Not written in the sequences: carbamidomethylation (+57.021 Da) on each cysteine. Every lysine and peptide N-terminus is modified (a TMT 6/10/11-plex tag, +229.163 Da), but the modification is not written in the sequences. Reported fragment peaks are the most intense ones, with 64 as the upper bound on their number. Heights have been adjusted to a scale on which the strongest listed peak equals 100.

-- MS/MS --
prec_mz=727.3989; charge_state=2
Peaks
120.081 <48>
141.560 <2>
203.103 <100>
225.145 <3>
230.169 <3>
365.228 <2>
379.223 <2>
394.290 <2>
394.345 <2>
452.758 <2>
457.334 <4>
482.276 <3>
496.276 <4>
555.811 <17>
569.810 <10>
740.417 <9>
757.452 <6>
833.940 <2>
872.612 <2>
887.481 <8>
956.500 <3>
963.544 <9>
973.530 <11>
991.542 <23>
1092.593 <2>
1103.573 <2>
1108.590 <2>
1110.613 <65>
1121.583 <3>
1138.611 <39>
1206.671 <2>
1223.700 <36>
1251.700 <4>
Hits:
1) LREEFSFIPS (0.99)
Modified residues: only the fixed ones
Formula: C65[13C]4H105N14[15N]O19
Monoisotopic mass: 1452.7816 Da
Precursor mass error: +1.2 ppm
Explained intensity: 88%
Cleavages seen: 5 of 9
From protein: Cyclin-dependent kinase 12 (CDK12, Q9NYV4)
Residues: 982-991
Organism: Homo sapiens
Neutral mass: 1452.783 Da
Specificity: one end was not made by the enzyme
Order not shown by the fragments: L1-E4, P9-S10
Ion assignments:
| m/z | ion |
|---|---|
| 120.08 | imm. F |
| 203.10 | y2 |
| 230.17 | intact tag |
| 452.76 | b5 2+ |
| 496.28 | b6 2+ |
| 569.81 | b7 2+ |
| 740.42 | b4-NH3 |
| 757.45 | b4 |
| 887.48 | b5-NH3 |
| 963.54 | a6 |
| 973.53 | b6-H2O |
| 991.54 | b6 |
| 1110.61 | a7 |
| 1121.58 | b7-NH3 |
| 1138.61 | b7 |
| 1223.70 | a8 |
| 1251.70 | b8 |

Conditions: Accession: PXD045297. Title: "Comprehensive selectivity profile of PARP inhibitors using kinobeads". organism=Homo sapiens. Sample details: material: lysate mix of HEK293, K-562, HepG2 cells and placenta; method: kinobeads pull-down, TMT labelled. Enzymatic digestion was performed using trypsin.